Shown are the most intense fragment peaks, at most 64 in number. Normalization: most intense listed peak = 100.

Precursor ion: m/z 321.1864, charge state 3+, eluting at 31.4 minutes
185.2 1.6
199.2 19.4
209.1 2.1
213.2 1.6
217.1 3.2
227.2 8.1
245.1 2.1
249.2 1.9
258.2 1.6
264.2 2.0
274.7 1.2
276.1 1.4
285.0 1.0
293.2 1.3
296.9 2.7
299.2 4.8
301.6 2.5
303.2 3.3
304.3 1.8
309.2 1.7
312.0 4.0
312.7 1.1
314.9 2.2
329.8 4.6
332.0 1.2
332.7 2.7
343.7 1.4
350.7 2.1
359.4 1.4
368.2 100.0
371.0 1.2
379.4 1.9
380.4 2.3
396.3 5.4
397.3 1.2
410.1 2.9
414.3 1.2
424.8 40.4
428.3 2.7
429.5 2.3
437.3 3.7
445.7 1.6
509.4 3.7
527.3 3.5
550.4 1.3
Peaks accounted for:
299.2  y_2
527.3  y_4
368.2  y_6++
424.8  y_7++
227.2  b_2
199.2  a_2
Sequences that fit: {"LIAHLDNR[Label:13C(6)15N(4)]": "firm"}
Chemical formula: C35[13C]6H70N10[15N]4O12 | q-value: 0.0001 | Precursor neutral mass: 960.537 Da | Residues whose order the peaks leave open: A3-H4, L5-D6, N7-R8

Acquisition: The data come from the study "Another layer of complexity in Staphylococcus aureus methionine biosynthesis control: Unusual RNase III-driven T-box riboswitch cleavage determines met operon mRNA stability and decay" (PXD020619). organism=Staphylococcus aureus subsp. aureus str. Newman. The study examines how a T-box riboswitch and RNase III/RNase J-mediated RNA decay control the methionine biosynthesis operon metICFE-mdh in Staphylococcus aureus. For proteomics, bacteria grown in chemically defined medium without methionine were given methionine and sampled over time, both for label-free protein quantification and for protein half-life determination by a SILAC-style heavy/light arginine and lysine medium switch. The sample was digested using trypsin. Ions fragmented via CID. Expect fragment mass errors of up to 0.5 m/z.